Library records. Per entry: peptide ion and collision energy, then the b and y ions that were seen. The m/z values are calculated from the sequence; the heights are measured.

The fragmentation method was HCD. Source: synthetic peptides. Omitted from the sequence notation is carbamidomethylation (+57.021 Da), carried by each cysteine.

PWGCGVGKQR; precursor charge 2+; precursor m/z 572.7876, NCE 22
- 175.119,16% [y1]
- 284.139,62% [b2]
- 303.178,9% [y2]
- 341.161,6% [b3]
- 431.222,5% [y8(2+)]
- 488.294,22% [y4]
- 501.191,14% [b4]
- 524.261,63% [y9(2+)]
- 644.384,19% [y6]
- 657.281,15% [b6]
- 804.414,14% [y7]
- 842.398,7% [b8]
- 861.436,100% [y8]
- 970.456,8% [b9]
- 1047.515,12% [y9]

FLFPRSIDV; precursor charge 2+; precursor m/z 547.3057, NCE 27
- 118.086,6% [y1]
- 233.113,9% [y2]
- 261.160,56% [b2]
- 343.695,2% [y6(2+)]
- 408.228,6% [b3]
- 417.229,18% [y7(2+)]
- 488.766,2% [b8(2+)]
- 589.330,2% [y5]
- 686.383,78% [y6]
- 833.452,100% [y7]
- 861.498,8% [b7]
- 946.536,9% [y8]
- 976.525,8% [b8]

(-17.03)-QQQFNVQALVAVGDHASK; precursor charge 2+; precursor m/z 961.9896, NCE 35
- 147.113,2% [y1]
- 234.145,4% [y2]
- 240.098,33% [b2]
- 305.182,5% [y3]
- 368.156,100% [b3]
- 442.241,27% [y4]
- 515.225,22% [b4]
- 557.268,6% [y5]
- 614.289,29% [y6]
- 629.268,12% [b5]
- 713.358,15% [y7]
- 728.336,40% [b6]
- 784.395,29% [y8]
- 856.395,1% [b7]
- 883.463,16% [y9]
- 927.432,10% [b8]
- 996.547,12% [y10]
- 1067.584,16% [y11]
- 1195.643,11% [y12]
- 1294.711,6% [y13]
- 1408.754,5% [y14]
- 1555.823,1% [y15]

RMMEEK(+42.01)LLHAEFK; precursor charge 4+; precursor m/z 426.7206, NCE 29
- 147.113,20% [y1]
- 288.149,100% [b2]
- 294.181,37% [y2]
- 316.164,16% [y5(2+)]
- 343.203,2% [y8(3+)]
- 372.706,10% [y6(2+)]
- 419.189,66% [b3]
- 423.224,11% [y3]
- 429.248,20% [y7(2+)]
- 494.261,28% [y4]
- 514.300,31% [y8(2+)]
- 548.232,31% [b4]
- 578.822,9% [y9(2+)]
- 631.320,41% [y5]
- 643.343,3% [y10(2+)]
- 677.275,6% [b5]
- 744.404,28% [y6]
- 857.488,16% [y7]